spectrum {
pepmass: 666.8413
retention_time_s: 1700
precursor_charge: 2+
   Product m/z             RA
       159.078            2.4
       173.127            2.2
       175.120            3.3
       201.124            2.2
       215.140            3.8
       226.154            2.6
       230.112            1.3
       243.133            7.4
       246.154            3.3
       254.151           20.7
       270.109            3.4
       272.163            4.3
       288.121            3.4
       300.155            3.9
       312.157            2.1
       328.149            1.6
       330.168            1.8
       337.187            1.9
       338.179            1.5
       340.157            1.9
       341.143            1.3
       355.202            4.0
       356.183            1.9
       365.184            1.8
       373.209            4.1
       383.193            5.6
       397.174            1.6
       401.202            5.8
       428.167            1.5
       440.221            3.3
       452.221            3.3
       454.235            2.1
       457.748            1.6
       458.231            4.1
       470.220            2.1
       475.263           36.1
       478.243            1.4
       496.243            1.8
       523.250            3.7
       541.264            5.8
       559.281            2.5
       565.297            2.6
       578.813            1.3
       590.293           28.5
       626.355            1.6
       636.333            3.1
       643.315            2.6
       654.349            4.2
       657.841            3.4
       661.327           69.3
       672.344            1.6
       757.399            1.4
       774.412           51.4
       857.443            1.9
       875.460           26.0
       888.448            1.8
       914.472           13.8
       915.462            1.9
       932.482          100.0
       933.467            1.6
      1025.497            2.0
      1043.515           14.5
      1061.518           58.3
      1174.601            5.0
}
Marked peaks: 175.12 is y1 +R; 246.15 is y2 +A; 475.26 is y4 +TQ; 590.29 is y5 +D; 661.33 is y6 +A; 774.41 is y7 +L; 875.46 is y8 +T; 932.48 is y9 +G; 1061.52 is y10 +E; 1174.60 is y11 +L; 159.08 is b2 +AS; 272.16 is b3 +L; 401.20 is b4 +E; 458.23 is b5 +G; 559.28 is b6 +T; 672.34 is b7 +L; 643.32 is y6-H2O; 857.44 is y8-H2O; 914.47 is y9-H2O; 915.46 is y9-NH3; 1043.52 is y10-H2O; 254.15 is b3-H2O; 383.19 is b4-H2O; 440.22 is b5-H2O; 541.26 is b6-H2O; 654.35 is b7-H2O; 373.21 is a4; 657.84 is precursor-H2O²⁺; 173.13 is internal SL-CO; 201.12 is internal SL; 215.14 is internal TL; 230.11 is internal TQ; 243.13 is internal LE; 270.11 is internal EGT-H2O; 288.12 is internal EGT; 300.16 is internal LEG; 312.16 is internal SLE-H2O; 330.17 is internal SLE
Ranking:
1. ASLEGTLADTQAR, very high
Molecular formula: C54H93N17O22 | Bond coverage: 10 of 12

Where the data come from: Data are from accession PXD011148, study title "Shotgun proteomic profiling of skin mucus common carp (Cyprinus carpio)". The sample was obtained from Cyprinus carpio. The sample: material: skin mucus; treatment: Ichthyophthirius multifiliis exposure by cohabitation; time: 1 day post-exposure; group: exposed 1 day. Proteins were subjected to digestion with trypsin. Instrument: TripleTOF 5600.